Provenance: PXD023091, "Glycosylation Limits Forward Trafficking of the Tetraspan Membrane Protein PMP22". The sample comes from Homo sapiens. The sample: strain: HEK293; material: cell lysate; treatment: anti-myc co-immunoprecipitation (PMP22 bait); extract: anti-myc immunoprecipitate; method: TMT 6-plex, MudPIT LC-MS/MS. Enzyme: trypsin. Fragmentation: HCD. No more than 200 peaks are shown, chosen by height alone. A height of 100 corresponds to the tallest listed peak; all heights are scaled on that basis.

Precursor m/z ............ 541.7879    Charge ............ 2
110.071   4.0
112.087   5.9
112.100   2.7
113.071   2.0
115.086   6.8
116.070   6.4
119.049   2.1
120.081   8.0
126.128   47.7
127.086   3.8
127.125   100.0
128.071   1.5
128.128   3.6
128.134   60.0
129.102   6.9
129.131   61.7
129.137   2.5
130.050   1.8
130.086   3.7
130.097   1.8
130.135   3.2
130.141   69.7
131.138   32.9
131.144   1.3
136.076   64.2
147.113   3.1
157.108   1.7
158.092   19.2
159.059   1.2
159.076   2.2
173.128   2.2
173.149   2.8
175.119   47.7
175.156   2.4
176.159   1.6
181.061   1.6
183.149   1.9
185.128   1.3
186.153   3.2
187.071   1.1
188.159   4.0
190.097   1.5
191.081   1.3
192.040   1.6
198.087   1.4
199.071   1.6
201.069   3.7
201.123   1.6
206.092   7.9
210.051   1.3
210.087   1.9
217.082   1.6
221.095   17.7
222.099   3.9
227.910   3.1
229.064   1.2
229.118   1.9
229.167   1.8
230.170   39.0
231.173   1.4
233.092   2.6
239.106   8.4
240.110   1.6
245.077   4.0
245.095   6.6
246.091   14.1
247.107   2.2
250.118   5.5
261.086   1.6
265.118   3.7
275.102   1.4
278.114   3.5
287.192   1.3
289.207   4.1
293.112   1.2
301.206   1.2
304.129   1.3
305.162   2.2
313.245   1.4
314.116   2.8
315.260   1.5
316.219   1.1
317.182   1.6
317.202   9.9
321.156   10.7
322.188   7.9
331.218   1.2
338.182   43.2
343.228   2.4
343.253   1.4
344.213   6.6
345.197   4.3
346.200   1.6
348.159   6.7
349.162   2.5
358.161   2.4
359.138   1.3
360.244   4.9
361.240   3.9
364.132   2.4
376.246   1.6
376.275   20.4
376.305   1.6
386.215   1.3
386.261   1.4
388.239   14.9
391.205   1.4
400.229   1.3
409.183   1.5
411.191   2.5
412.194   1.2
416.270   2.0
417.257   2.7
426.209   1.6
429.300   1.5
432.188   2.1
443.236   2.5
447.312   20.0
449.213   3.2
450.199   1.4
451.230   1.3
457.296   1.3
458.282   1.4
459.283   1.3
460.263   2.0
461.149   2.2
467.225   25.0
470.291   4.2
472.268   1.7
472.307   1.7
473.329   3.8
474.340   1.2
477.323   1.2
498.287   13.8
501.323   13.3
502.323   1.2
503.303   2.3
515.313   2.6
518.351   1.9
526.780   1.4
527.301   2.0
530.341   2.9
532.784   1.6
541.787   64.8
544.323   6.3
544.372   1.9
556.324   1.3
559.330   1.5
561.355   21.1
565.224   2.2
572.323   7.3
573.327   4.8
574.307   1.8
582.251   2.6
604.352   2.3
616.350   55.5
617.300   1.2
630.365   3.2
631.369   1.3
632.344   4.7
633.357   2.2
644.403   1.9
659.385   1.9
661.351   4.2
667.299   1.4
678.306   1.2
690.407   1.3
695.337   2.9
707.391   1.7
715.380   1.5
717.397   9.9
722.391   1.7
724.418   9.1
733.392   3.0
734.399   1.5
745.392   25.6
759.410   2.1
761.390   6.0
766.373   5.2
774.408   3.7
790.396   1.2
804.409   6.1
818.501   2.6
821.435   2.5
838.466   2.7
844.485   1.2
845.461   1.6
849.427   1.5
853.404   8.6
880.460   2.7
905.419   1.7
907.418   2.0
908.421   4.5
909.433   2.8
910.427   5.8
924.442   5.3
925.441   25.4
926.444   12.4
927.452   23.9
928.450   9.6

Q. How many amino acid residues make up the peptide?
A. Length: 7 residues.

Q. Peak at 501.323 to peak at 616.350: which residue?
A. The separation is 115.027, consistent with aspartate (D) at residue mass 115.027.

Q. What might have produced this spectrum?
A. [+229.1629]-SALDEYR
Confidence: 99%
Not ruled out: none close

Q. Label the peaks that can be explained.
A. reporter = 127.125 | reporter = 130.141 | parent^2 = 541.787 | immonium Y = 136.076 | reporter = 129.131 | reporter = 128.134 | b4 = 616.350 | reporter = 126.128 | y1 = 175.119 | y2 = 338.182 | tag ion = 230.170 | reporter = 131.138 | b5 = 745.392 | y3 = 467.225 | y1-17 = 158.092 | b2 = 388.239 | b3 = 501.323 | y2-17 = 321.156 | b1 = 317.202 | a5 = 717.397 | immonium R-17 = 112.087 | y6 = 766.373 | a2 = 360.244 | a1 = 289.207 | DE internal = 245.077 | a3 = 473.329 | EY-28 internal = 265.118 | reporter = 128.128 | reporter = 130.135 | y3-18 = 449.213 | y5 = 695.337 | y4 = 582.251 | reporter = 129.137 | LDE internal = 358.161 | y4-17 = 565.224 | LD internal = 229.118 | y1-18 = 157.108 | DE-28 internal = 217.082 | LD-28 internal = 201.123 | parent-18^2 = 532.784 | tag ion isotope = 231.173 | y3-17 = 450.199 | EY-18 internal = 275.102 | reporter = 131.144 | AL internal = 185.128 | y5-17 = 678.306 | EY internal = 293.112 | b3 isotope = 502.323